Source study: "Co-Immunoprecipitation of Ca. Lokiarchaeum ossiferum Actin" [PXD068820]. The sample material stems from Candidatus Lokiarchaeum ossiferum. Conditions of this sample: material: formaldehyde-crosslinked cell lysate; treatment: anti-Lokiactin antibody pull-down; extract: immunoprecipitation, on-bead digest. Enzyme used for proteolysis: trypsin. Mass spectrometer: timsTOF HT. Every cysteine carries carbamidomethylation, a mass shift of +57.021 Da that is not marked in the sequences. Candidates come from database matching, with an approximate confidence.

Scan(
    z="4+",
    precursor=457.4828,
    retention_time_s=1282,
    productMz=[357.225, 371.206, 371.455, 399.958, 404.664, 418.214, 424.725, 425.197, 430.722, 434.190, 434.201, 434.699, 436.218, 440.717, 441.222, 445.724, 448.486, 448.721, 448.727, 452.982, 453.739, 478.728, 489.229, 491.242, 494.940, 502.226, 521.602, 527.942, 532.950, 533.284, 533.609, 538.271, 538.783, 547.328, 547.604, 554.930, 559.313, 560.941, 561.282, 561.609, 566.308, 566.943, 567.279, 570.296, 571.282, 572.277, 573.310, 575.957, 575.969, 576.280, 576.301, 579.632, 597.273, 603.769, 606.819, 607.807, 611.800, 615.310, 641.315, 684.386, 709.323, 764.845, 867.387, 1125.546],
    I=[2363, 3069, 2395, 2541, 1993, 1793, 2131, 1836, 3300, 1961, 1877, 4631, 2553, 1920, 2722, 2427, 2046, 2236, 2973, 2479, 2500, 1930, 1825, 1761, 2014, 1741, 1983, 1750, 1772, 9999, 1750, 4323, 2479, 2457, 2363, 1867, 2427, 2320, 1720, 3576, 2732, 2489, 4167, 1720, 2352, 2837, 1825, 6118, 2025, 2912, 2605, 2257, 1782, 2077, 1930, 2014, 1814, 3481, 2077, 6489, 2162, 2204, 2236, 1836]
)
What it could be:
1. TEDRLHDLYHANSKK - 0.99
Elemental formula: C78H123N25O26 | Calculated mass: 1825.9071 Da | Bonds covered: 11 of 14 | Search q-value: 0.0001 | From protein: Serine hydroxymethyltransferase (glyA, A0ABY6HW69) | Precursor neutral mass: 1825.902 Da | Order not fixed by the main ion series: L8-Y9, A11-N12, S13-K14
Fragment matches: 371.206 y12⁴⁺, 371.455 y12⁴⁺ 13C, 399.958 y13⁴⁺, 425.197 b7-H2O²⁺, 434.201 b7²⁺, 452.982 parent-H2O⁴⁺, 489.229 b12³⁺, 502.226 b4, 532.950 y13³⁺, 538.271 y9²⁺, 547.328 y5, 560.941 b14³⁺, 572.277 b9²⁺, 575.957 y14³⁺, 606.819 y10²⁺, 615.310 b5, 684.386 y6, 867.387 b7, 1125.546 b9-H2O